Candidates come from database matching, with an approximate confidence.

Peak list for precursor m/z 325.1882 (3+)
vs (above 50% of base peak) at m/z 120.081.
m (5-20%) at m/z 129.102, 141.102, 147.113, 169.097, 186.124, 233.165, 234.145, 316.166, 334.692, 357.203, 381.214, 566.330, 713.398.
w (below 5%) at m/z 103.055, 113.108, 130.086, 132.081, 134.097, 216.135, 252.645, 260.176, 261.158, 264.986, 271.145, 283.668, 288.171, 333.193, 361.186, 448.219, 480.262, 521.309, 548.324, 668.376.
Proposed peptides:
* FIFK(+57.02)FSK 90%
Mods: carbamidomethylation on K4 | Theoretical neutral mass: 972.5433 Da | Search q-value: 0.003 | Observed mass: 972.543 Da | Order not fixed by the main ion series: F1-I2
Peak annotations: 147.113 [y1+], 234.145 [y2+], 381.214 [y3+], 566.330 [y4+], 283.668 [y4++], 713.398 [y5+], 357.203 [y5++], 261.158 [b2+], 129.102 [y1-H2O+], 130.086 [y1-NH3+], 216.135 [y2-H2O+], 548.324 [y4-H2O+], 288.171 [b4-H2O++], 233.165 [a2+], 333.193 [int. FK(+57.02)], 480.262 [int. FK(+57.02)F], 120.081 [imm. F]

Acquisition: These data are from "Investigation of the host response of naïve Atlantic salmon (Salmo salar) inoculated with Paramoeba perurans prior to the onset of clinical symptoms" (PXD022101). Species of origin: Salmo salar. Conditions of this sample: material: blood serum. The peptides come from proteins digested with trypsin. Run on Q Exactive, fragmented with HCD.